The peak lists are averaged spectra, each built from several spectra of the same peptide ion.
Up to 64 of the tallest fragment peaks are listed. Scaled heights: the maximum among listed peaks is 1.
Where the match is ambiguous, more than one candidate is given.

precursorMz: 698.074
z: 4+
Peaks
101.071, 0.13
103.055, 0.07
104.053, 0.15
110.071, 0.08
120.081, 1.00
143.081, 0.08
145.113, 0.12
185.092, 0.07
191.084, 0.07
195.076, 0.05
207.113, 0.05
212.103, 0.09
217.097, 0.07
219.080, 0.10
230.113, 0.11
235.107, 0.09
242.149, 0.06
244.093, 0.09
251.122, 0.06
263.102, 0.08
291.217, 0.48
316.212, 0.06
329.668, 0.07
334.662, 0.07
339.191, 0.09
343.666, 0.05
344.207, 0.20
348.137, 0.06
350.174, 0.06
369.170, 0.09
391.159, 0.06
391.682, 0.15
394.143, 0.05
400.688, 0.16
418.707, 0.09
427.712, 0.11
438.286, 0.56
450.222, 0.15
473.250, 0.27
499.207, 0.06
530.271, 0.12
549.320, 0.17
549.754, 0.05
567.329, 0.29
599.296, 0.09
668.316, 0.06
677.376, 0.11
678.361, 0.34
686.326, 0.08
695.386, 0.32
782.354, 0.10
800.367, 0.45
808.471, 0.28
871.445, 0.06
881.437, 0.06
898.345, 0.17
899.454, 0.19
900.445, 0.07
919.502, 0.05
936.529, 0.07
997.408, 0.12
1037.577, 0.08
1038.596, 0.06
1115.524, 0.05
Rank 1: (+144.10)-AGAEGS(+79.97)SNVFSMFDQTQIQEFK(+144.10), 0.80 or (+144.10)-AGAEGSS(+79.97)NVFSMFDQTQIQEFK(+144.10), 0.20
The doubt is over which residue is modified.
Assignments (top candidate): {"291.217": "y1 +K(+144.10)", "438.286": "y2 +F", "567.329": "y3 +E", "695.386": "y4 +Q", "808.471": "y5 +I", "936.529": "y6 +Q", "1037.577": "y7 +T", "344.207": "b3 +(+144.10)-AGA", "473.250": "b4 +E", "530.271": "b5 +G", "898.345": "b8 +S(+79.97)SN", "997.408": "b9 +V", "549.320": "y3-18", "677.376": "y4-18", "678.361": "y4-17", "339.191": "y4-18(2+)", "919.502": "y6-17", "599.296": "b6-98", "686.326": "b7-98", "800.367": "b8-98", "316.212": "a3", "191.084": "int SM-28", "207.113": "int FS-28", "212.103": "int QT-18", "217.097": "int FS-18", "219.080": "int SM", "230.113": "int QT", "235.107": "int FS", "242.149": "int QI", "244.093": "int DQ", "263.102": "int FD", "391.159": "int FDQ", "394.143": "int MFD", "101.071": "Q immonium", "104.053": "M immonium", "120.081": "F immonium", "145.113": "intact tag", "1038.596": "y7 isotope"}

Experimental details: Taxon: Mus musculus. Fragmentation was done with HCD.